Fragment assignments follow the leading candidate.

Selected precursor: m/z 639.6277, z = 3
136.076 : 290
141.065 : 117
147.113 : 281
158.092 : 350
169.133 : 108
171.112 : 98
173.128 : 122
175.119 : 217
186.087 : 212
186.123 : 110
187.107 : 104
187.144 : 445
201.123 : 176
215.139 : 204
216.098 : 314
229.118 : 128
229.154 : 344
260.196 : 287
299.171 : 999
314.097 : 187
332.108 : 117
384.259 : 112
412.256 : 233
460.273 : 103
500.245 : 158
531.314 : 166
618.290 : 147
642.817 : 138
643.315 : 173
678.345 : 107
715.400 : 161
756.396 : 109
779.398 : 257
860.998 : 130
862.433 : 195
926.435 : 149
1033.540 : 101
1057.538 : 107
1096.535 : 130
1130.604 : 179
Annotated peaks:
y1	147.113
y2	260.196
y4	460.273
y5	531.314
y6	678.345
y7	779.398
y8	926.435
b2	186.087
b5	500.245
y7-CH4SO	715.400
y8-CH4SO	862.433
y10-CH4SO	1096.535
a2	158.092
What it could be:
1. NATNVEQSFM[+15.9949]TM[+15.9949]AAEIK, 99%
PTMs: oxidation on M10 and oxidation on M12
Theoretical neutral mass: 1915.8656 Da
Matched intensity: 32%
Bond coverage: 9 of 16
Protein match: Ras-related protein Rab-1A (Rab1a, P62821)
Protein's organism: Mus musculus
Measured neutral mass: 1915.861 Da
Order not shown by the fragments: N1-A2, T3-V5, E6-F9, A14-E15

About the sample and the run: The specimen is from Mus musculus. Sample details: material: whole brain; genotype: wild type (Grb2 fl/fl control). Digestion was done with trypsin. Instrument: Q Exactive Plus; fragmentation: HCD.